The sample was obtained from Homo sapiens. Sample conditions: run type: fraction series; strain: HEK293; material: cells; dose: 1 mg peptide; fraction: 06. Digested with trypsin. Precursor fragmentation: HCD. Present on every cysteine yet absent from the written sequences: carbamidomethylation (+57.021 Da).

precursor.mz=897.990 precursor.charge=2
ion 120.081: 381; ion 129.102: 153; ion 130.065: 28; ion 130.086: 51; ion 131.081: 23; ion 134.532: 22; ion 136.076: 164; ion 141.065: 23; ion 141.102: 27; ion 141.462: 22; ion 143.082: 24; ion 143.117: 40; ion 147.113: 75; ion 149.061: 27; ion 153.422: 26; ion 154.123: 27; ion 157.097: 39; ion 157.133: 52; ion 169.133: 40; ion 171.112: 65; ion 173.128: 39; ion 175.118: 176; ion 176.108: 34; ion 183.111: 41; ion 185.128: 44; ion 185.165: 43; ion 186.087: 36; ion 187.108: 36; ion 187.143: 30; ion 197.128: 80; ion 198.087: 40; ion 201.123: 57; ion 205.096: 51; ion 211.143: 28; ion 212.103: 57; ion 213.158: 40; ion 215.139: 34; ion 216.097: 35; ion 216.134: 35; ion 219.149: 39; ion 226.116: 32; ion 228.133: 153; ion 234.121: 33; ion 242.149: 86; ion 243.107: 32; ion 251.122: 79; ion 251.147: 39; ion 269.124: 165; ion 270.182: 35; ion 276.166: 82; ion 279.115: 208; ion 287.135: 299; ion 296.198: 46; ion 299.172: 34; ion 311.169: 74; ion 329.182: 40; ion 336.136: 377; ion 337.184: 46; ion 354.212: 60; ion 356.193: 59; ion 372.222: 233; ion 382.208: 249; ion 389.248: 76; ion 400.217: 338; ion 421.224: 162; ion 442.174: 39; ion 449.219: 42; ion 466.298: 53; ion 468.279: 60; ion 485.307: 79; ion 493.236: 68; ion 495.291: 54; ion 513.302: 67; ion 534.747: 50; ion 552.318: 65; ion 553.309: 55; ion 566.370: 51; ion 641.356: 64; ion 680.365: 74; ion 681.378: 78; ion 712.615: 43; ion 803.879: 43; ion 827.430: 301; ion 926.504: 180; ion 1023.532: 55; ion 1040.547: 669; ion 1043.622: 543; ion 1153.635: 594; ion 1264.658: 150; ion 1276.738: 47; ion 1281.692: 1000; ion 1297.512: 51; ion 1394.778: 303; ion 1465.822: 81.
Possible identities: {"IGGTAIQLNVFQYLTR as its M+1 isotope": 0.90}
Modifications: none; Molecular formula: C82H132N22O23; Bonds covered: 14 of 15; Source protein: Nucleoporin NUP188 (NUP188, Q5SRE5); Observed mass: 1793.965 Da (M+1 peak); Residues the ladder does not order: I1-G2
Fragment ions: y1 175.12; y2 276.17; y3 389.25; y4 552.32; y5 680.37; y6 827.43; y7 926.50; y8 1040.55; y9 1153.64; y10 1281.69; y11 1394.78; y12 1465.82; b2 171.11; b3 228.13; b4 329.18; b5 400.22; b6 513.30; b7 641.36; y3-NH3 372.22; y8-NH3 1023.53; y10-NH3 1264.66; b4-H2O 311.17; b5-H2O 382.21; b6-H2O 495.29; a2 143.12; a6 485.31; int(AI-CO) 157.13; int(AI) 185.13; int(LT-CO) 187.14; int(LT-H2O) 197.13; int(GGT-H2O) 198.09; int(LT) 215.14; int(GGT) 216.10; int(IQ) 242.15; int(GGTA) 287.14; int(QLN) 356.19; immonium F 120.08; immonium Y 136.08